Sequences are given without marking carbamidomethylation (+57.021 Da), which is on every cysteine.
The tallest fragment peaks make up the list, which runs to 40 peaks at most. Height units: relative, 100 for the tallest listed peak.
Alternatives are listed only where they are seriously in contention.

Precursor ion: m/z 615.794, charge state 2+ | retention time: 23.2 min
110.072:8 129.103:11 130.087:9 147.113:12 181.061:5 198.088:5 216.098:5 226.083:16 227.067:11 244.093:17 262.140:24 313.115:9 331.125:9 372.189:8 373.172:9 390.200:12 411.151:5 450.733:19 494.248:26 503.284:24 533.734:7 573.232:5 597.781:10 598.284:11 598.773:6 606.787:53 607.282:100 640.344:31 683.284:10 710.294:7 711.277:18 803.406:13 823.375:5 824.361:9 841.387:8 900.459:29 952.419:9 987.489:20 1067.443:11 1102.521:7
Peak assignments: y1 (147.113); y2 (262.140); y3 (390.200); y4 (503.284); y5 (640.344); y6 (803.406); y7 (900.459); y7(2+) (450.733); y8 (987.489); y8(2+) (494.248); y9 (1102.521); b2 (244.093); b3 (331.125); b7 (841.387); y1-H2O (129.103); y1-NH3 (130.087); y3-H2O (372.189); y3-NH3 (373.172); b2-H2O (226.083); b2-NH3 (227.067); b3-H2O (313.115); b4-NH3 (411.151); b5-H2O (573.232); b6-H2O (710.294); b6-NH3 (711.277); b7-H2O (823.375); b7-NH3 (824.361); b8-NH3 (952.419); b9-NH3 (1067.443); b9-H2O(2+) (533.734); a2 (216.098); precursor-H2O(2+) (606.787); precursor-NH3(2+) (607.282); H immonium (110.072)
Sequences that fit: {"QDSPYHLQDK": 0.99}
Mods: none
Chemical formula: C53H79N15O19
Share of listed intensity explained: 92%
From protein: Protein AKNAD1 (AKNAD1, Q5T1N1)
Taxon: Homo sapiens
Precursor neutral mass: 1229.573 Da
Residues the ladder does not order: none

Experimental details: The sample derives from Homo sapiens. Enzyme used for proteolysis: trypsin. The method of fragmentation was HCD.